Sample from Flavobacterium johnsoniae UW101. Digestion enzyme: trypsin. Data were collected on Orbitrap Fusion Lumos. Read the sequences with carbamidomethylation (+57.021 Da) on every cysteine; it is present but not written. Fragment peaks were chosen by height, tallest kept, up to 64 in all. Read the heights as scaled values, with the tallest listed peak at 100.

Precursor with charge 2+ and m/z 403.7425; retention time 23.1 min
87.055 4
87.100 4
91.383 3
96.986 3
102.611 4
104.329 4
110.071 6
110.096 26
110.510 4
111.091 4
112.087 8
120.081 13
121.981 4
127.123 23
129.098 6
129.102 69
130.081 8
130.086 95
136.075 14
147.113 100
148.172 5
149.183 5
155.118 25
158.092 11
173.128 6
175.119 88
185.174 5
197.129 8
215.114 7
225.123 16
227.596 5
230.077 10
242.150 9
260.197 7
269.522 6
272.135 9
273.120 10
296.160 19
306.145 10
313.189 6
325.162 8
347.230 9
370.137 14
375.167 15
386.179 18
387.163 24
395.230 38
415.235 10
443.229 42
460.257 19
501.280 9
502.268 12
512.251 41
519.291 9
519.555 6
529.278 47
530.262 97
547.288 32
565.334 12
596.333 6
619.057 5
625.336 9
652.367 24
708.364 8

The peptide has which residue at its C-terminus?
Lysine [K].

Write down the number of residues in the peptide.
Length: 7 residues.

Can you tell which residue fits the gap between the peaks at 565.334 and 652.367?
That is a gap of 87.033, so it matches serine (S) (residue mass 87.032).

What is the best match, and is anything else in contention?
[Delta:H(2)C(2)]-KSAFSIK
Match probability: 90%

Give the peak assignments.
120.081 imm. F
127.123 a1
129.102 y1-H2O
130.086 y1-NH3
147.113 y1
155.118 b1
225.123 b2-NH3
242.150 b2
260.197 y2
296.160 b3-NH3
306.145 internal-SAF
313.189 b3
347.230 y3
395.230 precursor-NH3++
443.229 b4-NH3
460.257 b4
519.291 a5
529.278 b5-H2O
530.262 b5-NH3
547.288 b5
565.334 y5
652.367 y6

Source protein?
Large ribosomal subunit protein uL4 (rplD, A5FMY0), residues 111 to 117.